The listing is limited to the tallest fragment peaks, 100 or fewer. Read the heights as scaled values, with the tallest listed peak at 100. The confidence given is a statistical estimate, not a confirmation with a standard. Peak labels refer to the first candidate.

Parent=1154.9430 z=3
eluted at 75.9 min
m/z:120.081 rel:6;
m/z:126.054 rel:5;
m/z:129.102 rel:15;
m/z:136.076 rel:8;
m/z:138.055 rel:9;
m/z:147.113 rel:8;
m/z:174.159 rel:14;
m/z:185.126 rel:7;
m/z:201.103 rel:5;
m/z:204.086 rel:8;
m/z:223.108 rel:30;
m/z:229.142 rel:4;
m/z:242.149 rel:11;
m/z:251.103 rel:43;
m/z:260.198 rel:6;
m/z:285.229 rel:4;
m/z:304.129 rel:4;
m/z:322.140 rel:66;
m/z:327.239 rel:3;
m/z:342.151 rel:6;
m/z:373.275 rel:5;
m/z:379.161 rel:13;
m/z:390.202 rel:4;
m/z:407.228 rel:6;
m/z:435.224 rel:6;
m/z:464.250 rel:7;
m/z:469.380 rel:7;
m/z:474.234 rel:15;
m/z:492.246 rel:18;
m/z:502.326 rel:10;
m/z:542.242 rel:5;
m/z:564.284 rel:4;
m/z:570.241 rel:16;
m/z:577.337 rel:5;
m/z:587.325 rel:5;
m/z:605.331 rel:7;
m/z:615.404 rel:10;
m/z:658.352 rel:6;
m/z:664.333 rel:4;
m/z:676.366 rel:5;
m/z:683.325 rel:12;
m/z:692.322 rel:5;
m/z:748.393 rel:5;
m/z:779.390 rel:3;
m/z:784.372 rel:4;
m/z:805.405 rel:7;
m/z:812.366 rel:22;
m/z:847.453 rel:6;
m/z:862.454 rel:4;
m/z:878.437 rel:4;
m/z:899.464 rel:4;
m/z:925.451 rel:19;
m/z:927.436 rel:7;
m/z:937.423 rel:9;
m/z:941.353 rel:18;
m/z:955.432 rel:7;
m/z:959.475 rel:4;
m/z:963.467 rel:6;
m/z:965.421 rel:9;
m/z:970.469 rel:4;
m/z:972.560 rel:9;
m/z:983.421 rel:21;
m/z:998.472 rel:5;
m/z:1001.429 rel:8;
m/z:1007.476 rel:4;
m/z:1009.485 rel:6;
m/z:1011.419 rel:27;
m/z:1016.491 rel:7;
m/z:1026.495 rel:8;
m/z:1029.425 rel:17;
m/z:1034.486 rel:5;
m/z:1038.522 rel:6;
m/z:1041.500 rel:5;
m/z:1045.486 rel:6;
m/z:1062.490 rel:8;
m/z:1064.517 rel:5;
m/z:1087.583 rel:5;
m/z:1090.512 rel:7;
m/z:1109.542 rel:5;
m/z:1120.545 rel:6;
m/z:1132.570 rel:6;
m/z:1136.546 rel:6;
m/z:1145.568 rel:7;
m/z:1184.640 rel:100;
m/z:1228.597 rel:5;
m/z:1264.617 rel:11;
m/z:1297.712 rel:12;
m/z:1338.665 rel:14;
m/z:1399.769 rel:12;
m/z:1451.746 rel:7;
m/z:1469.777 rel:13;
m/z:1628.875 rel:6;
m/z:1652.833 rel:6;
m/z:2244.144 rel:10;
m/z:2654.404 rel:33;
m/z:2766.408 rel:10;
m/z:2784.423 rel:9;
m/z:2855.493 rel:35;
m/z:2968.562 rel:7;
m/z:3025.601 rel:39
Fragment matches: y1 +K (147.113), y2 +I (260.198), y4 +EI (502.326), y5 +I (615.404), y8 +DEI (972.560), y9 +D (1087.583), b2 +SY (251.103), b3 +A (322.140), b4 +I (435.224), b5 +G (492.246), b6 +I (605.331), b7 +A (676.366), b8 +E (805.405), y1-H2O (129.102), b3-H2O (304.129), b5-H2O (474.234), b6-H2O (587.325), b7-H2O (658.352), a2 (223.108), a4 (407.228), a5 (464.250), a6 (577.337), int AIG (242.149), imm Y (136.076)
Candidates: {"SYAIGIAEPLSLHVDTYGTATKSDDEIIEIIK": "probable, 90%"}
Molecular formula: C155H248N36O53 | Calculated monoisotopic mass: 3461.7817 Da | Matched intensity: 28% | Bonds covered: 13 of 31

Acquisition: Protease used: trypsin.